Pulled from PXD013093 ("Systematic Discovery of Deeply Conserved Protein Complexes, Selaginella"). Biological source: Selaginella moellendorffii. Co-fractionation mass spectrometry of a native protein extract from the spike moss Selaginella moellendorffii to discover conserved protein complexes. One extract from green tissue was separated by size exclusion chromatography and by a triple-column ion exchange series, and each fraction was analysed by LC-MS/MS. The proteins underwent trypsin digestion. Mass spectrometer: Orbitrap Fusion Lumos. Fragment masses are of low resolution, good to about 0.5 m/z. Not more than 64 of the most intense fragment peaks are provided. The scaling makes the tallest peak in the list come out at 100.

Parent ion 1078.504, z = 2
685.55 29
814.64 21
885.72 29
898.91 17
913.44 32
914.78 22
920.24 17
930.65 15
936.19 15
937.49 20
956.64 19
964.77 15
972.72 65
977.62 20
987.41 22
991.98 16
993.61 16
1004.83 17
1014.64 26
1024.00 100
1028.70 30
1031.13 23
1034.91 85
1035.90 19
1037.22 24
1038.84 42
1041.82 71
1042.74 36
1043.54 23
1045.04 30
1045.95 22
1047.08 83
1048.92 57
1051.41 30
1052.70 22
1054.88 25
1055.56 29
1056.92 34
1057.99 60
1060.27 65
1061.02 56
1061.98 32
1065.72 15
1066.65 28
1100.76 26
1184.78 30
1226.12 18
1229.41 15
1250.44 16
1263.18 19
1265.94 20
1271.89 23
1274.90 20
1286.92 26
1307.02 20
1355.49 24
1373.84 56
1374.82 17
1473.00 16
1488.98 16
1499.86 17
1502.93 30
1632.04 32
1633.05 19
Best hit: PISQVEESWQSAEFYNNK [secure, 99%]
Elemental formula: C96H138N24O33; Calculated monoisotopic mass: 2154.9858 Da; Cleavages seen: 9 of 17; Stretches of unproven order: P1-V5, F14-K18
Fragment annotation:
685.55 29 y5
814.64 21 y6
885.72 29 y7
898.91 17 n/a
913.44 32 n/a
914.78 22 n/a
920.24 17 n/a
930.65 15 n/a
936.19 15 n/a
937.49 20 n/a
956.64 19 n/a
964.77 15 n/a
972.72 65 y8
977.62 20 n/a
987.41 22 n/a
991.98 16 n/a
993.61 16 n/a
1004.83 17 n/a
1014.64 26 n/a
1024.00 100 n/a
1028.70 30 n/a
1031.13 23 n/a
1034.91 85 n/a
1035.90 19 n/a
1037.22 24 n/a
1038.84 42 n/a
1041.82 71 n/a
1042.74 36 n/a
1043.54 23 n/a
1045.04 30 n/a
1045.95 22 n/a
1047.08 83 n/a
1048.92 57 n/a
1051.41 30 n/a
1052.70 22 n/a
1054.88 25 n/a
1055.56 29 n/a
1056.92 34 n/a
1057.99 60 n/a
1060.27 65 n/a
1061.02 56 n/a
1061.98 32 n/a
1065.72 15 n/a
1066.65 28 n/a
1100.76 26 y9
1184.78 30 b10
1226.12 18 n/a
1229.41 15 n/a
1250.44 16 n/a
1263.18 19 n/a
1265.94 20 n/a
1271.89 23 b11
1274.90 20 n/a
1286.92 26 y10
1307.02 20 n/a
1355.49 24 n/a
1373.84 56 y11
1374.82 17 y11+i
1473.00 16 n/a
1488.98 16 n/a
1499.86 17 n/a
1502.93 30 y12
1632.04 32 y13
1633.05 19 y13+i